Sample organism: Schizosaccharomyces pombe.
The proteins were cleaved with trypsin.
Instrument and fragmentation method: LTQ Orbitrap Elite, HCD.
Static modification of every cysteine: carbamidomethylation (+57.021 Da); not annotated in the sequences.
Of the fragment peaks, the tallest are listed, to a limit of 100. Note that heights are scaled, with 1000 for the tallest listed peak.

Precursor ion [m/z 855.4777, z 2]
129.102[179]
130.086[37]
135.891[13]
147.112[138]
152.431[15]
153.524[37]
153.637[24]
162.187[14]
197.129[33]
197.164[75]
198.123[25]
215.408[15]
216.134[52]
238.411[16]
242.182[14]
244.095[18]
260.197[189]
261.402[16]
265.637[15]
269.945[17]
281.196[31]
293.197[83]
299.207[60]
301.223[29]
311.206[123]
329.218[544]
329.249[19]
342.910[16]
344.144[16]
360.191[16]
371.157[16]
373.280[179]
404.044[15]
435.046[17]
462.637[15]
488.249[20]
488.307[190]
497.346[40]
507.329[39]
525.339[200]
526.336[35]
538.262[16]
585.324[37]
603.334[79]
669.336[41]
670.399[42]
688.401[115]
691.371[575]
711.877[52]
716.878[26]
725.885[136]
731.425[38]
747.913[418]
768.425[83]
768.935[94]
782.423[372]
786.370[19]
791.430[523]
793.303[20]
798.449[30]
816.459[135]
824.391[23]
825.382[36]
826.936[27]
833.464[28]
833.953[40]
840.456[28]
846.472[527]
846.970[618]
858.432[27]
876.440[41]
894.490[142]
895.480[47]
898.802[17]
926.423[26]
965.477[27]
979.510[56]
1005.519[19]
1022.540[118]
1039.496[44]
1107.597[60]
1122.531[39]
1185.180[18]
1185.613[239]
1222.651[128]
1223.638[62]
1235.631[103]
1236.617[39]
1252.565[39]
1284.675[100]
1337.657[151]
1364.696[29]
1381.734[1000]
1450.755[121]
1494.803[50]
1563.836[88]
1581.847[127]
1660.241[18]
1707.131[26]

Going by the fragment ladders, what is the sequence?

Converting the precursor at m/z 855.4777 (2+) to neutral mass gives 1708.941 Da.

y series | from C-terminus | start H2O + H+ (19.018):
y1 147.112: +128.094 = K
y2 260.197: +113.085 = L/I
y3 373.280: +113.083 = L/I
y4 488.307: +115.027 = D
y5 603.334: +115.027 = D
y6 731.425: +128.091 = K
y7 894.490: +163.065 = Y
y8 1022.540: +128.050 = Q
y9 1185.613: +163.073 = Y
y10 1284.675: +99.062 = V
y11 1381.734: +97.059 = P
y13 1581.847: +200.113 = a gap (could be L/I + S, or T + V, in either order)
From the last y ion up to MH+: 128.10 = K

b ladder from the N-terminus, baseline proton = 1.007:
b2 216.134: +215.127 = a gap (could be K + S, in either order)
b3 329.218: +113.084 = L/I
b5 525.339: +196.121 = a gap (could be P + V, in either order)
b6 688.401: +163.062 = Y
b7 816.459: +128.058 = Q
b(n) 1222.651: +406.192 = an unresolved gap
b(n) 1450.755: +228.104 = a gap (could be D + L/I, or E + V, or M + P, or N + N, in either order)
b(n) 1563.836: +113.081 = L/I
Spacing between the final b ion and MH+ minus water: 128.10 = K

From b 216.134, y 1581.847 and the neutral mass: 87.03 = S

The matching peptide is KSLPVYQYKDDLLK; 1708.940 Da is its calculated mass. The masses do not tell L from I, so that choice is not read from the ladders.

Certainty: confident
Fragment matches: 129.10 y1-H2O | 130.09 y1-NH3 | 147.11 y1 | 197.13 int(PV) | 198.12 b2-H2O | 216.13 b2 | 260.20 y2 | 301.22 a3 | 311.21 b3-H2O | 329.22 b3 | 344.14 int(DDL) | 360.19 int(PVY) | 373.28 y3 | 488.25 int(PVYQ) | 488.31 y4 | 497.35 a5 | 507.33 b5-H2O | 525.34 b5 | 585.32 y5-H2O | 603.33 y5 | 669.34 b11++ | 688.40 b6 | 691.37 y11++ | 716.88 b12-H2O++ | 725.89 b12++ | 731.43 y6 | 747.91 y12++ | 782.42 b13++ | 791.43 y13++ | 798.45 b7-H2O | 816.46 b7 | 846.47 precursor-H2O++ | 846.97 precursor-NH3++ | 894.49 y7 | 1005.52 y8-NH3 | 1022.54 y8 | 1185.61 y9 | 1222.65 b10 | 1284.68 y10 | 1364.70 y11-NH3 | 1381.73 y11 | 1450.76 b12 | 1563.84 b13 | 1581.85 y13